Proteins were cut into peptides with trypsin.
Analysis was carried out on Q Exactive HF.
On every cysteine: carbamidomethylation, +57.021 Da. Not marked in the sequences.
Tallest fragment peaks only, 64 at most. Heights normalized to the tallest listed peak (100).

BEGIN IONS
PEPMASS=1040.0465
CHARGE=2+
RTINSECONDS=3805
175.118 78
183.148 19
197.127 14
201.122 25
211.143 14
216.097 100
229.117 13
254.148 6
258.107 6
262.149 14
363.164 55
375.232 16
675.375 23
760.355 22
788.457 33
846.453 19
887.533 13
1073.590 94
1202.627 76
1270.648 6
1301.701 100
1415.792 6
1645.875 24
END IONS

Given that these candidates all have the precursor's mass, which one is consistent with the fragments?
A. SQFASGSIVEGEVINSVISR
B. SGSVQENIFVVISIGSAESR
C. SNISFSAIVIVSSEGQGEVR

A, namely SQFASGSIVEGEVINSVISR.

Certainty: 90%
Matched peaks:
- y12+, 1301.701
- b2+, 216.097
- y10+, 1073.590
- y1+, 175.118
- y11+, 1202.627
- b3+, 363.164
- y7+, 788.457
- int SI, 201.122
- y16+, 1645.875
- y6+, 675.375
- b8-H2O+, 760.355
- y3+, 375.232
- y2+, 262.149
- y8+, 887.533
- int VE, 229.117